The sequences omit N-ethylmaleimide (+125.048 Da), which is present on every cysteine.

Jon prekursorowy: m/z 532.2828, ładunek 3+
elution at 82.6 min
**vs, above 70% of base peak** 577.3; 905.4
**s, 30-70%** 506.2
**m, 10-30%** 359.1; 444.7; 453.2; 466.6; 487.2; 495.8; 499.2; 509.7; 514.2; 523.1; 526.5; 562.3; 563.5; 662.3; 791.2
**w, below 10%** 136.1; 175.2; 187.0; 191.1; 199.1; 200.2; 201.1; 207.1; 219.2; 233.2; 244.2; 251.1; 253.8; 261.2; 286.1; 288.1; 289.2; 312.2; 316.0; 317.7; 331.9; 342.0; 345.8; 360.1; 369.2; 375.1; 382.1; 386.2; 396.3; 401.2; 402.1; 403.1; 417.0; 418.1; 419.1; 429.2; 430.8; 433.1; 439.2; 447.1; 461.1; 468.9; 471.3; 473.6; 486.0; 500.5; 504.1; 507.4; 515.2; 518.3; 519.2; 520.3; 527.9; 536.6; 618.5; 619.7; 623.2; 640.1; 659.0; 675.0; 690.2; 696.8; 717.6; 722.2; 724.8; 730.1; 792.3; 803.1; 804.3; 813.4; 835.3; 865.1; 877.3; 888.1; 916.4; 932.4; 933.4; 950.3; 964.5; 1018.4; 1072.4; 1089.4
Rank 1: DRNIYENIAFALR, confident, 99%
Molecular formula: C71H111N21O21 | Theoretical neutral mass: 1593.8263 Da | Precursor mass error: +0.1 ppm | Bonds covered: 9 of 12 | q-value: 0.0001 | Order taken from the database: D1-N3, Y5-E6
Marked peaks: imm. Y (136.1) | y(1)+ (175.2) | y(2)+ (288.1) | y(3)+ (359.1) | y(3)+ M+1 (360.1) | b(3)+ (386.2) | b(7)-NH3++ or b(7)-H2O++ (444.7) | b(7)++ (453.2) | b(4)+ (499.2) | y(4)+ (506.2) | y(4)+ M+1 (507.4) | b(8)++ (509.7) | precursor-H2O+++ (526.5) | y(5)+ (577.3) | b(5)+ or y(11)++ (662.3) | y(6)+ (690.2) | b(6)+ (791.2) | b(6)+ M+1 (792.3) | y(7)+ (804.3) | b(7)+ (905.4) | b(8)+ (1018.4) | b(9)+ (1089.4)

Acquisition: The sample was digested using trypsin. Data were collected with HCD fragmentation on Orbitrap Fusion Lumos. MS2 resolution: low (0.5 m/z tolerance).